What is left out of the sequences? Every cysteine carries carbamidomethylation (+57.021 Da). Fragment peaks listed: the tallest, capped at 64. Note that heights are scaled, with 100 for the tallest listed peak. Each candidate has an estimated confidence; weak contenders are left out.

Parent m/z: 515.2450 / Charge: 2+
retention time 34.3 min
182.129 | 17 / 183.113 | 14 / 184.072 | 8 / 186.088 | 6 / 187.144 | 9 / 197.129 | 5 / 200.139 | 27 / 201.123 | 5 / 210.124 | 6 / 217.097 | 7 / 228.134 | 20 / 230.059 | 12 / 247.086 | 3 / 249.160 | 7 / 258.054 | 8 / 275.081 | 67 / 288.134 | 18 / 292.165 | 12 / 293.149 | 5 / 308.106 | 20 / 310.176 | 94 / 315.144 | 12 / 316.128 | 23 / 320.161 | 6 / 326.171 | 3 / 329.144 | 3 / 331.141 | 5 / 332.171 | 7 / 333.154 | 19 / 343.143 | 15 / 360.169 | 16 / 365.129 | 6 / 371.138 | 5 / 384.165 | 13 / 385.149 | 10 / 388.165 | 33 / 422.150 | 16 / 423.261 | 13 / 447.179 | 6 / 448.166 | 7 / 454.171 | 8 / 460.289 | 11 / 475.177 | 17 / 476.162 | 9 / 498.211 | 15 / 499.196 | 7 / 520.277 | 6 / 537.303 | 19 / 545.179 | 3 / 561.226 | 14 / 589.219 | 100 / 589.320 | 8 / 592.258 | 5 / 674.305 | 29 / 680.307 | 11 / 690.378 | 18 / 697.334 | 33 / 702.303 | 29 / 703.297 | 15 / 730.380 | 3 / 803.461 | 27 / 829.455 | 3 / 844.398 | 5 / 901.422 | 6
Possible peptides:
- QGFCNIYK (confident, 99%)
Monoisotopic mass: 1028.4750 Da; Mass error: +0.5 ppm; Explained intensity: 62%; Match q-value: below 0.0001; Protein's organism: Leishmania mexicana; Neutral mass: 1028.475 Da
Peak annotations: 186.09 b2 | 200.14 int(NI-CO) | 228.13 int(NI) | 247.09 int(CN-CO) | 275.08 int(CN) | 292.17 y2-H2O | 293.15 y2-NH3 | 308.11 int(FC) | 310.18 y2 | 315.14 b3-H2O | 316.13 b3-NH3 | 333.15 b3 | 365.13 int(GFC) | 388.17 int(CNI) | 422.15 int(FCN) | 423.26 y3 | 475.18 b4-H2O | 476.16 b4-NH3 | 520.28 y4-NH3 | 537.30 y4 | 589.22 b5-H2O | 680.31 y5-NH3 | 697.33 y5 | 702.30 b6-H2O | 844.40 y6 | 901.42 y7

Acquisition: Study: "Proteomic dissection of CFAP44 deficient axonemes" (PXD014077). The material is from Leishmania mexicana MHOM/GT/2001/U1103. Experimental condition: strain: MHOM/GT/2001/U1103 Cas9 T7; material: flagellar skeletons (axonemes) of promastigotes; genotype: parental (Cas9 T7); extract: detergent- and salt-insoluble flagellar skeleton fraction. Cleavage enzyme: trypsin. Instrument = Q Exactive; fragmentation = HCD.